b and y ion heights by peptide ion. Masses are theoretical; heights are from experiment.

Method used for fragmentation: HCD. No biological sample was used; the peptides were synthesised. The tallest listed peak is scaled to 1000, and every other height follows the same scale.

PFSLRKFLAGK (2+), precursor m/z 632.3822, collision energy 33
{147.113, 670} (y1); {204.134, 1000} (y2); {245.128, 270} (b2); {275.171, 670} (y3); {332.160, 120} (b3)
{388.255, 230} (y4); {438.758, 80} (b7^2+); {495.300, 110} (b8^2+); {510.322, 200} (y9^2+); {530.819, 220} (b9^2+)
{535.324, 90} (y5); {559.329, 190} (b10^2+); {583.856, 390} (y10^2+); {601.346, 60} (b5); {663.419, 100} (y6)
{729.441, 160} (b6); {819.520, 50} (y7); {876.509, 220} (b7); {932.604, 70} (y8); {989.593, 470} (b8)
{1019.636, 610} (y9); {1060.630, 560} (b9); {1117.652, 270} (b10); {1166.704, 300} (y10)

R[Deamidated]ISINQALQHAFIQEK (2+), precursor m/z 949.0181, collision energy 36
{147.113, 560} (y1); {271.176, 390} (b2); {276.155, 610} (y2); {358.208, 180} (b3); {404.214, 470} (y3)
{517.298, 650} (y4); {664.366, 710} (y5); {735.404, 690} (y6); {813.934, 350} (y14^2+); {870.476, 110} (y15^2+)
{872.462, 1000} (y7); {1000.521, 430} (y8); {1113.605, 600} (y9); {1184.642, 830} (y10); {1426.744, 540} (y12)

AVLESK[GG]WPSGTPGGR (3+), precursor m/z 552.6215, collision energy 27
{171.113, 370} (b2); {175.119, 20} (y1); {193.611, 80} (y4^2+); {244.135, 20} (y5^2+); {284.197, 100} (b3)
{289.162, 20} (y3); {364.688, 390} (y8^2+); {386.215, 370} (y4); {413.239, 50} (b4); {457.728, 60} (y9^2+)
{487.262, 50} (y5); {500.271, 30} (b5); {544.284, 220} (y6); {578.797, 60} (y10^2+); {622.313, 150} (y11^2+)
{631.316, 250} (y7); {684.351, 20} (b12^2+); {686.834, 120} (y12^2+); {728.369, 1000} (y8); {741.373, 20} (b14^2+)
{742.409, 40} (b6); {743.376, 360} (y13^2+); {914.448, 210} (y9); {928.489, 110} (b7)

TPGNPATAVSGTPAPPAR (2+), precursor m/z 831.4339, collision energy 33
{175.119, 158} (y1); {199.108, 189} (b2); {256.129, 326} (b3); {370.172, 1000} (b4); {440.262, 579} (y4)
{538.262, 253} (b6); {766.421, 242} (y8); {853.453, 263} (y9); {952.521, 200} (y10); {1023.558, 179} (y11)
{1124.606, 295} (y12); {1195.643, 116} (y13); {1292.696, 358} (y14)

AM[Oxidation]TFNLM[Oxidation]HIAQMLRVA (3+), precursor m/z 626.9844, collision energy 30
{189.123, 40} (y2); {219.080, 450} (b2); {320.127, 120} (b3); {345.224, 70} (y3); {458.309, 110} (y4)
{519.797, 110} (y9^2+); {589.349, 100} (y5); {593.315, 110} (y10^2+); {649.857, 80} (y11^2+); {706.879, 310} (y12^2+)
{717.408, 260} (y6); {780.413, 370} (y13^2+); {788.445, 810} (y7); {830.937, 1000} (y14^2+); {901.529, 250} (y8)
{1038.588, 180} (y9)

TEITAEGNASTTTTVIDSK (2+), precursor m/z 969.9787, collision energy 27
{231.098, 560} (b2); {234.145, 200} (y2); {344.182, 240} (b3); {349.172, 430} (y3); {445.229, 210} (b4)
{462.256, 460} (y4); {516.266, 160} (b5); {561.324, 100} (y5); {645.309, 160} (b6); {662.372, 170} (y6)
{702.330, 80} (b7); {763.420, 150} (y7); {798.392, 160} (y16^2+); {816.373, 70} (b8); {854.934, 240} (y17^2+)
{864.467, 170} (y8); {887.411, 210} (b9); {965.515, 280} (y9); {1052.547, 650} (y10); {1123.584, 390} (y11)
{1237.627, 250} (y12); {1294.649, 1000} (y13); {1423.691, 650} (y14); {1494.728, 290} (y15); {1595.776, 250} (y16)
{1708.860, 70} (y17)

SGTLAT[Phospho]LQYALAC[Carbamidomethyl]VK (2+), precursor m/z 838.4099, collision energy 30
{147.113, 190} (y1); {246.108, 380} (b3); {246.181, 160} (y2); {359.193, 220} (b4); {406.212, 390} (y3)
{430.230, 110} (b5); {477.249, 500} (y4); {590.333, 300} (y5); {661.370, 370} (y6); {824.433, 850} (y7)
{952.492, 1000} (y8); {1065.576, 400} (y9); {1246.590, 150} (y10); {1317.627, 170} (y11)

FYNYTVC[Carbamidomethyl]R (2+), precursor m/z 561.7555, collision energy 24
{175.119, 70} (y1); {311.139, 330} (b2); {335.150, 70} (y2); {406.690, 30} (y6^2+); {425.182, 170} (b3)
{434.218, 110} (y3); {488.221, 60} (y7^2+); {535.266, 360} (y4); {588.245, 30} (b4); {689.293, 10} (b5)
{698.329, 300} (y5); {812.372, 1000} (y6); {975.435, 110} (y7)